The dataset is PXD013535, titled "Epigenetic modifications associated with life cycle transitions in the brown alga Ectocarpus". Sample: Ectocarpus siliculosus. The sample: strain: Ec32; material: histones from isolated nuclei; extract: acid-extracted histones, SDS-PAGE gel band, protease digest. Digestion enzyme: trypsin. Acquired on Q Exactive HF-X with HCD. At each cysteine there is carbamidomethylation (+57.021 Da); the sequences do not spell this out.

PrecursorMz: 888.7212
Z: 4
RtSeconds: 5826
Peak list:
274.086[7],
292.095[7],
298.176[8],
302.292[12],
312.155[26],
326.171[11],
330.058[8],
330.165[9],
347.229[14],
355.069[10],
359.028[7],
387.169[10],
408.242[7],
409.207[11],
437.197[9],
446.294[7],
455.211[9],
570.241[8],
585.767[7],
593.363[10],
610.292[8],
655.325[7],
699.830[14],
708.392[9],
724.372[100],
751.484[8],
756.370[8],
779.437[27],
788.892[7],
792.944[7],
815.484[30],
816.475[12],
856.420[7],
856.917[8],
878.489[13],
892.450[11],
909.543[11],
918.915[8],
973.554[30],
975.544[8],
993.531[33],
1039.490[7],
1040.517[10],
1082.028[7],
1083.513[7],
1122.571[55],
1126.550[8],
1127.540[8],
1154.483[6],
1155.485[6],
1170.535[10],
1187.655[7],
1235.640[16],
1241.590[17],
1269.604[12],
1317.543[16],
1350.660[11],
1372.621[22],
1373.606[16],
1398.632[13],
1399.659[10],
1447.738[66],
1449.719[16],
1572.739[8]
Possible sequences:
  ITTPRNEDDQVEILSGLSPEGLTLGTPIAM(ox)LVR - probable
PTMs: oxidation on M30
Formula: C153H259N41O53S
Calculated mass: 3550.8553 Da
Precursor error: +0.1 ppm
Intensity explained: 20%
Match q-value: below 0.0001
Protein match: chorismate synthase (Esi_0031_0082, D8LKW5)
Protein's organism: Ectocarpus siliculosus
Measured neutral mass: 3550.856 Da
Residues the ladder does not order: I1-Q10, L14-S15, G16-G21, L22-L24, G25-T26, P27-R33
Matched peaks:
298.176  b3-H2O
408.242  y7 2+
585.767  b10 2+
699.830  b12 2+
751.484  y7-CH4SO
756.370  b13 2+
815.484  y7
856.420  b15 2+
856.917  b15 2+ iso1
909.543  y9-CH4SO
973.554  y9
1126.550  b21 2+
1170.535  b10
1269.604  b11
1398.632  b12